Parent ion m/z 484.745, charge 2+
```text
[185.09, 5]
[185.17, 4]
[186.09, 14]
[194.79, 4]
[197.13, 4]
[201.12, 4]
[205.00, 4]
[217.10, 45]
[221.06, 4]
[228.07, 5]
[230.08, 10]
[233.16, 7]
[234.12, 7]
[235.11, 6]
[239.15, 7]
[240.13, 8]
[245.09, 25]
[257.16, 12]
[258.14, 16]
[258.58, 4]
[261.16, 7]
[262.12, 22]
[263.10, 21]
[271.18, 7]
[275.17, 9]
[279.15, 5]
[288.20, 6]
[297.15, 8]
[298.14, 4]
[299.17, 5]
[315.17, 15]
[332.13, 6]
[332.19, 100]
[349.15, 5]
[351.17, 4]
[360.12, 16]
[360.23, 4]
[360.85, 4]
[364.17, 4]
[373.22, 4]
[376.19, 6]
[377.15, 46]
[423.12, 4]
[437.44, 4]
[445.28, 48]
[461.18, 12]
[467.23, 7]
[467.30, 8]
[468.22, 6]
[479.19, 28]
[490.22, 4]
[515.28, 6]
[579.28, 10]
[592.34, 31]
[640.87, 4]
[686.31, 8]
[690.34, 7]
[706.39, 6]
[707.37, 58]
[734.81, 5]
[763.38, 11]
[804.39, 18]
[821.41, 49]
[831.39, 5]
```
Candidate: FNDFIGQK
How sure: 99%
PTMs: none; Calculated mass: 967.4763 Da; Share of listed intensity explained: 67%; Cleavages seen: 6 of 7; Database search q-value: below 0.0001; Residues whose order the peaks leave open: Q7-K8
Labelled peaks: {"int GQ": 186.09, "int ND": 230.08, "int FI-CO": 233.16, "a_2": 234.12, "int DF-CO": 235.11, "b_2-NH3": 245.09, "y_2-H2O": 257.16, "y_2-NH3": 258.14, "int FI": 261.16, "b_2": 262.12, "int DF": 263.10, "y_2": 275.17, "int IGQ": 299.17, "y_3-NH3": 315.17, "y_3": 332.19, "a_3": 349.15, "b_3-NH3": 360.12, "int DFI": 376.19, "b_3": 377.15, "y_4": 445.28, "y_5": 592.34, "y_6-NH3": 690.34, "y_6": 707.37, "y_7-NH3": 804.39, "y_7": 821.41}

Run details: The analysed material came from Chlorobaculum tepidum TLS. Conditions of this sample: material: whole cell lysate; time: 40 hours post incubation. The peptides result from digestion with trypsin. How were the ions fragmented? By HCD.